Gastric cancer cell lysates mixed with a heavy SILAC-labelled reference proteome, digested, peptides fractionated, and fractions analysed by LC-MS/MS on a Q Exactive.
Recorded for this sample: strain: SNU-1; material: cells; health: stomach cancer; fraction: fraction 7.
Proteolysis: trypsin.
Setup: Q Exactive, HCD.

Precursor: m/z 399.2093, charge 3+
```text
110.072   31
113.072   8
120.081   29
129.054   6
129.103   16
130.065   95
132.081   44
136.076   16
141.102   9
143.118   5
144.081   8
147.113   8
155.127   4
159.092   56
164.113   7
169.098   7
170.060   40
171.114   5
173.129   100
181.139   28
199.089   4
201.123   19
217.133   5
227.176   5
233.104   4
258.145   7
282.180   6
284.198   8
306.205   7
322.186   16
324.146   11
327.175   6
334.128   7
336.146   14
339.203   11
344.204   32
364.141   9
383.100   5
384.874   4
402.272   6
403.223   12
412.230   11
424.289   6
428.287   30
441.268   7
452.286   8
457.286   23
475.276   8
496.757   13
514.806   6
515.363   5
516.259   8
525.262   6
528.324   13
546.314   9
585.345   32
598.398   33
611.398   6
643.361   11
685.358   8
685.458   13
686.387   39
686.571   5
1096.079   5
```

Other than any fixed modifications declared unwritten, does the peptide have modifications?
Yes. On the peptide: a heavy SILAC label on R9.

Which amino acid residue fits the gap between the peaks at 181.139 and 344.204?
A gap of 163.065 fits tyrosine (Y), residue mass 163.063.

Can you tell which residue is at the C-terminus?
That is arginine (R).

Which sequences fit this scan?
WWHTGALYR(+6)
Posterior probability: 99%

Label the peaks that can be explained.
imm H = 110.07, imm Y = 136.08, imm W = 159.09, y1-NH3 = 164.11, y1 = 181.14, y2-NH3 = 327.18, y2 = 344.20, y7-H2O++ = 403.22, y7++ = 412.23, y3 = 457.29, y8-NH3++ = 496.76, y4 = 528.32, y5 = 585.35, y6 = 686.39

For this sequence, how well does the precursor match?
The deviation from the calculated m/z of 399.2083 is +2.6 ppm.

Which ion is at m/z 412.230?
The ion at m/z 412.230 is y7++, corresponding to the last 7 residues (HTGALYR), charge 2+.

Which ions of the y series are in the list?
y1, y2, y3, y4, y5, y6 and y7.